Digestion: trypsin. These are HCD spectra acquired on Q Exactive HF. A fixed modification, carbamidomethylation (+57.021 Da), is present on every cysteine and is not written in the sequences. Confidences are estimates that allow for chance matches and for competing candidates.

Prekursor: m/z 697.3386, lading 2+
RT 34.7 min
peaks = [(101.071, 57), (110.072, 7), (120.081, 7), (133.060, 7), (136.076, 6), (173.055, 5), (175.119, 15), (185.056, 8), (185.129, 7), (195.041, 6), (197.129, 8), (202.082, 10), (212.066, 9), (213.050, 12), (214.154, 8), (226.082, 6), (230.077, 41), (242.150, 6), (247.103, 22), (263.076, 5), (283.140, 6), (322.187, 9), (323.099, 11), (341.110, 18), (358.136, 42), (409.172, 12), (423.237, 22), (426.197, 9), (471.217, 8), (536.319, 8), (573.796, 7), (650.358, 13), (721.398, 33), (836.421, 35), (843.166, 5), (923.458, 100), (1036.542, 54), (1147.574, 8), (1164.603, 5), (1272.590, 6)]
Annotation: 101.071 is imm. Q, 120.081 is imm. F, 175.119 is y1, 202.082 is a2, 212.066 is b2-18, 213.050 is b2-17, 214.154 is int. QL-28, 230.077 is b2, 242.150 is int. QL, 322.187 is y2, 341.110 is b3-17, 358.136 is b3, 423.237 is y3, 471.217 is b4, 536.319 is y4, 573.796 is y10-18^2+, 650.358 is y5, 721.398 is y6, 836.421 is y7, 923.458 is y8, 1036.542 is y9, 1147.574 is y10-17, 1164.603 is y10
Top candidate: DNQLSDANITFR (prob. 0.99)
Chemical formula: C58H92N18O22
Monoisotopic mass: 1392.6634 Da
Error: -0.5 ppm
Backbone bonds with an ion: 10 of 11
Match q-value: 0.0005
Residues whose order the peaks leave open: D1-N2